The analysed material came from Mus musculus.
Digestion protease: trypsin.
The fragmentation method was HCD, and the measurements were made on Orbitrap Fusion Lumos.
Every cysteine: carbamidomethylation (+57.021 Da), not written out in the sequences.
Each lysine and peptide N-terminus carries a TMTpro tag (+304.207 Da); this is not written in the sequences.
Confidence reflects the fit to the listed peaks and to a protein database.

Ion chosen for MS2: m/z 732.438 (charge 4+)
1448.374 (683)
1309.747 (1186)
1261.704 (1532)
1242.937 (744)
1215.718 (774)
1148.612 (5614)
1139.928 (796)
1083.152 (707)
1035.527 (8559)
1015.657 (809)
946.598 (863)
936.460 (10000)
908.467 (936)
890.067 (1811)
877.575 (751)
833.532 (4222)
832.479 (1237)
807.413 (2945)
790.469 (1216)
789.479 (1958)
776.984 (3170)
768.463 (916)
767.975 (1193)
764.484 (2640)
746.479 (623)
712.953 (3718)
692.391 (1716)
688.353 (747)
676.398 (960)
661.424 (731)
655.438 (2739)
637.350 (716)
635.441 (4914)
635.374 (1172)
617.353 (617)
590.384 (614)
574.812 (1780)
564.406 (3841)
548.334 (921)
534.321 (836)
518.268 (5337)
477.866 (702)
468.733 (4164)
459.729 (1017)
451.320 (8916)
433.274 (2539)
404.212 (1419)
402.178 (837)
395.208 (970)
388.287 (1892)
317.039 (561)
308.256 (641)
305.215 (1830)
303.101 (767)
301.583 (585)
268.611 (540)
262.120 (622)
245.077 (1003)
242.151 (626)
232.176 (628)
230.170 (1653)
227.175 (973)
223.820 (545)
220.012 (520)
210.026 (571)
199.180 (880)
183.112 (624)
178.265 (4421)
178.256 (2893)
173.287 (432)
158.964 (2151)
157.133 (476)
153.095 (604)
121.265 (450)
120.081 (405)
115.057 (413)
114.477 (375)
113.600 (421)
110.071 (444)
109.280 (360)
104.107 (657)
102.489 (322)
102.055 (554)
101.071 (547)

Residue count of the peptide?
The peptide has 18 residues.

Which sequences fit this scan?
QTTGDEVLIIQDKLEAIK (prob. 99%)

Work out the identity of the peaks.
451.320	y1
564.406	y2
635.441	y3
764.484	y4
877.575	y5
655.438	y6++
712.953	y7++
776.984	y8++
833.532	y9++
890.067	y10++
946.598	y11++
433.274	b1
534.321	b2
635.374	b3
692.391	b4
807.413	b5
936.460	b6
1035.527	b7
1148.612	b8
1261.704	b9
746.479	y4-H2O
767.975	y8-H2O++
768.463	y8-NH3++
617.353	b3-H2O
908.467	a6
199.180	LI-CO internal
227.175	LI internal
242.151	IQ internal
245.077	DE internal
548.334	DK internal
661.424	DKL internal
676.398	QDK internal
789.479	IQDK internal
101.071	imm. Q
102.055	imm. E
305.215	cleaved tag

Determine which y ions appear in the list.
y1, y2, y3, y4, y5, y6, y7, y8, y9, y10 and y11.

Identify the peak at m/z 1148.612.
It is b8 at m/z 1148.612: the first 8 residues (QTTGDEVL), charge 1+.

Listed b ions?
b1, b2, b3, b4, b5, b6, b7, b8 and b9.